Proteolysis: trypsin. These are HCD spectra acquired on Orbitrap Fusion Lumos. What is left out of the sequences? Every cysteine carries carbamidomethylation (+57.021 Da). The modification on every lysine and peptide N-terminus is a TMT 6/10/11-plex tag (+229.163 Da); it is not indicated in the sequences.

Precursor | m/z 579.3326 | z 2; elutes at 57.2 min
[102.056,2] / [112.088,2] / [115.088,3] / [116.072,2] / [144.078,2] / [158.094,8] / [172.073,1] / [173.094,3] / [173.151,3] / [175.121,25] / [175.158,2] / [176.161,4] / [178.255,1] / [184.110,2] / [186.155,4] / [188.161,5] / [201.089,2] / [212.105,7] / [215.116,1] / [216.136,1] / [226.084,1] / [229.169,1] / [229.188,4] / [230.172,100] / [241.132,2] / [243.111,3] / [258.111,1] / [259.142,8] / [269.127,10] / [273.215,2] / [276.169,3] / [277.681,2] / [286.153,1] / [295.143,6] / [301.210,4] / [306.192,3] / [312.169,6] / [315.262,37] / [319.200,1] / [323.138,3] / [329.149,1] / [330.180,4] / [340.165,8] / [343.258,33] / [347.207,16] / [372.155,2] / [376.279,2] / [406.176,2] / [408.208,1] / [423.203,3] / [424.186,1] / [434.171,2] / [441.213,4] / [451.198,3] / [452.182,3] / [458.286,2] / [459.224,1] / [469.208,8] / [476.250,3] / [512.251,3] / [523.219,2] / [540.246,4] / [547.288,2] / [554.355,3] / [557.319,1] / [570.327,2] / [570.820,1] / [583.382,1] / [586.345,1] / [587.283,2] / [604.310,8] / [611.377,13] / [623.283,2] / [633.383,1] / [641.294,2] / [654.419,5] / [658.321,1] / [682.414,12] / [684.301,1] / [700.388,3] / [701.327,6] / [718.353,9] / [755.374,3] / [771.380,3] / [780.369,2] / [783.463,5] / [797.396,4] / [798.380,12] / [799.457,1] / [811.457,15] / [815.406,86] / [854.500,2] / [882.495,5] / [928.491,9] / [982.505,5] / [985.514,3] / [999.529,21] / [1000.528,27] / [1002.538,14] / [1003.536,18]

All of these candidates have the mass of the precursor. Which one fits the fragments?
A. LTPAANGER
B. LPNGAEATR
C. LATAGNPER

Final answer: B, LPNGAEATR. Matches among the b and y ions: 5 for A, 15 for B and 5 for C.

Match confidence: high, 99%
Annotated peaks: 102.056 -> immonium E | 112.088 -> immonium R-NH3 | 144.078 -> internal NG-CO | 158.094 -> y1-NH3 | 172.073 -> internal NG | 173.094 -> internal AT | 175.121 -> y1 | 184.110 -> internal PN-CO | 201.089 -> internal AE | 212.105 -> internal PN | 230.172 -> intact tag | 243.111 -> internal NGA | 258.111 -> internal GAE | 259.142 -> y2-NH3 | 269.127 -> internal PNG | 276.169 -> y2 | 315.262 -> a1 | 329.149 -> internal GAEA | 330.180 -> y3-NH3 | 340.165 -> internal PNGA | 343.258 -> b1 | 347.207 -> y3 | 372.155 -> internal NGAE | 408.208 -> y8++ | 459.224 -> y4-NH3 | 469.208 -> internal PNGAE | 476.250 -> y4 | 540.246 -> internal PNGAEA | 547.288 -> y5 | 554.355 -> b3 | 570.327 -> precursor-H2O++ | 570.820 -> precursor-NH3++ | 583.382 -> a4 | 587.283 -> y6-NH3 | 604.310 -> y6 | 611.377 -> b4 | 654.419 -> a5 | 682.414 -> b5 | 701.327 -> y7-NH3 | 718.353 -> y7 | 783.463 -> a6 | 797.396 -> y8-H2O | 798.380 -> y8-NH3 | 811.457 -> b6 | 815.406 -> y8 | 854.500 -> a7 | 882.495 -> b7